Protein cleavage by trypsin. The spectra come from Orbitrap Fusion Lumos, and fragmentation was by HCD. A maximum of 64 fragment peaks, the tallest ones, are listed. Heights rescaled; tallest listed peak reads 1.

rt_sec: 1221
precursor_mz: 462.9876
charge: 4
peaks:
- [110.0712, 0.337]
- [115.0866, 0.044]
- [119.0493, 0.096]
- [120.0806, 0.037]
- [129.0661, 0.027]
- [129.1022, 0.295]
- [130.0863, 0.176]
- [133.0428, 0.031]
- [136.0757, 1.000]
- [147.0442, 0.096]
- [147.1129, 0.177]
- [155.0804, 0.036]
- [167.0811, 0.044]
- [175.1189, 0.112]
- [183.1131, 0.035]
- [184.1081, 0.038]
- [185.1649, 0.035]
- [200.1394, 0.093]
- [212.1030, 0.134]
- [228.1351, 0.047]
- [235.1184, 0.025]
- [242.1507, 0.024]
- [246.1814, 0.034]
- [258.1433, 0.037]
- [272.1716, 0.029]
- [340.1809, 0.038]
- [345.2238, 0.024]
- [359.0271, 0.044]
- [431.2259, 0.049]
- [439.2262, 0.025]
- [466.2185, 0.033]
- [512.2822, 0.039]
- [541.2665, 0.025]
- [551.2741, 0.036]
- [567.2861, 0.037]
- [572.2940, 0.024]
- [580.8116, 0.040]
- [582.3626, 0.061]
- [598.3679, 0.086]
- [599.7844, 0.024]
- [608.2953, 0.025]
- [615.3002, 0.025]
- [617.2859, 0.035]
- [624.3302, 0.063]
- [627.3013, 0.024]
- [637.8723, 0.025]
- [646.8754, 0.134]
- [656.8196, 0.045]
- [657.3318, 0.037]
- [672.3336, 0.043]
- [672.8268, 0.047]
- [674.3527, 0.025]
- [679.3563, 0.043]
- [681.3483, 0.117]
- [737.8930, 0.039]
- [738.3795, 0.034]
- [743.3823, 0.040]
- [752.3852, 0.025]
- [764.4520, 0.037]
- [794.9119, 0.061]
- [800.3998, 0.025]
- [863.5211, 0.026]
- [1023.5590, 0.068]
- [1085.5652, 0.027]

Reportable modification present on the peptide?
Yes. What should be reported: carbamidomethylation on C8.

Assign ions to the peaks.
110.0712 = imm H; 129.1022 = y(1)-H2O; 130.0863 = y(1)-NH3; 133.0428 = imm C(cam); 136.0757 = imm Y; 147.1129 = y(1); 184.1081 = internal-PN-CO; 200.1394 = internal-NL-CO; 212.1030 = internal-PN; 228.1351 = internal-NL; 235.1184 = internal-PH; 246.1814 = y(2); 512.2822 = y(8)++; 572.2940 = y(9)-NH3++; 580.8116 = y(9)++; 624.3302 = y(10)++; 672.3336 = y(11)-H2O++; 672.8268 = y(11)-NH3++; 681.3483 = y(11)++; 737.8930 = y(12)++; 764.4520 = y(6); 794.9119 = y(13)++; 863.5211 = y(7); 1023.5590 = y(8)

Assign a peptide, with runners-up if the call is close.
* YPNLNSHC(+57.02)VRPHQVK (99%)

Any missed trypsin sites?
No missed cleavages.

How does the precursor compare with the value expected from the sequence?
The error is 0.0 ppm relative to the theoretical m/z of 462.9876.

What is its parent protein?
[F-actin]-monooxygenase MICAL2 (MICAL2, O94851), residues 471 to 485.